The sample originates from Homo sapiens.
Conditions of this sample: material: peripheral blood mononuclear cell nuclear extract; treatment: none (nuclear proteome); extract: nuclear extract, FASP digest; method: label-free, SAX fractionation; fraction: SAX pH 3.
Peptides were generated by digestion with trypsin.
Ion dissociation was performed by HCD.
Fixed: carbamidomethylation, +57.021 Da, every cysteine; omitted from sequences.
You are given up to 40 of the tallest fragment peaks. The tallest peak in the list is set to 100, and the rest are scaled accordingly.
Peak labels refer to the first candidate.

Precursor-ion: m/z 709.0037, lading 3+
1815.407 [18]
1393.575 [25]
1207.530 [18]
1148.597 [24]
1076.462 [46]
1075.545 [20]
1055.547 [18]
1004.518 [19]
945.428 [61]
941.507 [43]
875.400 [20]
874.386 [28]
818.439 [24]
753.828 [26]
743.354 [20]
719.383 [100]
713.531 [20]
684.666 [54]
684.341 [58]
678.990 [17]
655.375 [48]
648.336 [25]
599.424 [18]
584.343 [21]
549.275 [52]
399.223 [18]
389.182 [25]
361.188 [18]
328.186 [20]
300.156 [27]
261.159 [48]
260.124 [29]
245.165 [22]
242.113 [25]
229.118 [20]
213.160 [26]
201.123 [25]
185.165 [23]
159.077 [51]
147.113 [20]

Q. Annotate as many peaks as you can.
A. 945.428 -> y8, 159.077 -> b2, 1076.462 -> y9, 260.124 -> b3, 874.386 -> y7, 300.156 -> internal-IDA, 753.828 -> y13(2+), 1393.575 -> y12, 242.113 -> b3-H2O, 389.182 -> b4-H2O, 147.113 -> y1, 743.354 -> y6, 328.186 -> internal-VID, 1207.530 -> y10, 399.223 -> internal-VIDA

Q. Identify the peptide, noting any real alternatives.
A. TGTFIVIDAMMAMMHAEQK
Reliability: 99%
Other candidates: n/a

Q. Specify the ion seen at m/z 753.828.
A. m/z 753.828 is identified as y13(2+), representing the last 13 residues (IDAMMAMMHAEQK), charge 2+.

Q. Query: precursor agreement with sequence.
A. theoretical_mz=709.0031; error=+0.8 ppm.

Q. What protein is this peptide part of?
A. Receptor-type tyrosine-protein phosphatase epsilon (PTPRE, P23469), residues 342 to 360.

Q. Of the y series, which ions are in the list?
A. y1, y6, y7, y8, y9, y10, y12 and y13.